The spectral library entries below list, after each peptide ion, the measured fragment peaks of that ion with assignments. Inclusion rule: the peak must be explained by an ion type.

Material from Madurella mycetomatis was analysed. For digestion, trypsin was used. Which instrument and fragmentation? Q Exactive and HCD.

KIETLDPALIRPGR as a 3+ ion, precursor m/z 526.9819
158.092	3	y1-NH3
175.119	12	y1
282.181	6	int. PAL
284.122	2	int. DPA
312.166	4	y3-NH3
326.173	6	int. LDP
329.193	10	y3
330.164	2	int. TLD
344.183	2	int. IET
431.766	6	y8-NH3++
440.280	100	y8++
468.271	4	y4-NH3
497.794	3	y9++
551.368	4	int. PALIR
581.348	5	y5-NH3
604.854	4	y11++
669.383	4	y12++
669.879	6	y12++ M+1
694.434	8	y6-NH3
725.919	3	y13++
765.471	6	y7-NH3
782.496	3	y7
862.524	8	y8-NH3
879.555	10	y8
994.567	3	y9
Match confidence: firm, 99%

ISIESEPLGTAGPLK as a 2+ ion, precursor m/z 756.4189
147.113	10	y1
155.081	3	int. GP
159.075	3	int. GT
173.092	3	int. TA
173.129	36	a2
183.113	9	b2-H2O
183.149	11	int. PL-CO
199.071	10	int. ES-H2O
201.124	39	b2
211.144	10	int. PL
215.139	17	int. IE-CO
217.083	6	int. ES
225.123	5	int. IE-H2O
226.119	8	int. AGP
243.134	18	int. IE
260.197	4	y2
268.164	9	int. PLG
296.197	21	b3-H2O
312.156	13	int. SIE-H2O
330.167	13	int. SIE
339.203	6	int. AGPL
357.250	14	y3
414.272	36	y4
485.311	20	y5
497.272	5	int. PLGTAG
586.357	11	y6
643.373	32	y7
835.503	10	y9-H2O
853.513	100	y9
964.536	5	y10-H2O
965.542	7	y10-NH3
982.545	8	y10
1069.589	33	y11
1180.624	12	y12-H2O
1198.625	19	y12
1398.770	7	y14
Match confidence: firm, 99%